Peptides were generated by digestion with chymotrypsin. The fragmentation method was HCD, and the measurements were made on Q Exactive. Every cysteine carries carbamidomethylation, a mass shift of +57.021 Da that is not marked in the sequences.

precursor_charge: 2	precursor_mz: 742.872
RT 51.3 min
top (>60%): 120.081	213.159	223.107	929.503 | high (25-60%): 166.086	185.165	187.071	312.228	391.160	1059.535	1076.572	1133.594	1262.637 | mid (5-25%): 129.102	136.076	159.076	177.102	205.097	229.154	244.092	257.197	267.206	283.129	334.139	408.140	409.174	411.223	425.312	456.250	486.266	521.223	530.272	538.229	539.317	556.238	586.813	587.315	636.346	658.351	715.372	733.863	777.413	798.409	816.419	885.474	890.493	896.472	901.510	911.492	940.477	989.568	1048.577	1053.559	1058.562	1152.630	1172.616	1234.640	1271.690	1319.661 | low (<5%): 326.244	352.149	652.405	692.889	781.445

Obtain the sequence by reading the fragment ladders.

With a charge of 2+, the precursor at m/z 742.872 amounts to 1483.729 Da as a neutral molecule.

With water plus a proton (19.018) as the starting point, the y ladder from the C-terminus reads:
y1 166.086: +147.068 = F
y2 223.107: +57.021 = G
y3 352.149: +129.042 = E
y4 409.174: +57.025 = G
y5 556.238: +147.064 = F
Last y -> MH+ (whole peptide): 928.50 = residues left unassigned

From a start of one proton (1.007), the b ions read from the N-terminal end:
b ion 486.266: +485.259 = residues left unassigned
b ion 587.315: +101.049 = T
b ion 658.351: +71.036 = A
b ion 715.372: +57.021 = G
b ion 816.419: +101.047 = T
b ion 929.503: +113.084 = L/I
b ion 1076.572: +147.069 = F
b ion 1133.594: +57.022 = G
b ion 1262.637: +129.043 = E
b ion 1319.661: +57.024 = G
MH+ - H2O - last b ion: 147.07 = F

These singly charged ions give only part of the sequence: {485.259}TAGTLFGEGF. L is written for L/I.

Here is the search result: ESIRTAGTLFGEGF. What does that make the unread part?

The gap of 485.259 is ESIR, calculated 485.260.
Peptide mass: 1483.731 Da (calculated).

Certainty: high, 99%
Peaks accounted for: immonium F at 120.081, GT internal at 159.076, y1 at 166.086, GE internal at 187.071, y2-H2O at 205.097, y2 at 223.107, GEG internal at 244.092, y3-H2O at 334.139, y3 at 352.149, y4-H2O at 391.160, y4 at 409.174, b9-H2O²⁺ at 456.250, b4 at 486.266, b10-NH3²⁺ at 530.272, y5-H2O at 538.229, y5 at 556.238, b5 at 587.315, b6 at 658.351, b7 at 715.372, precursor-H2O²⁺ at 733.863, b8-H2O at 798.409, b8 at 816.419, a9 at 901.510, b9-H2O at 911.492, b9 at 929.503, a10 at 1048.577, b10-H2O at 1058.562, b10 at 1076.572, b11 at 1133.594, a12 at 1234.640, b12 at 1262.637, b13 at 1319.661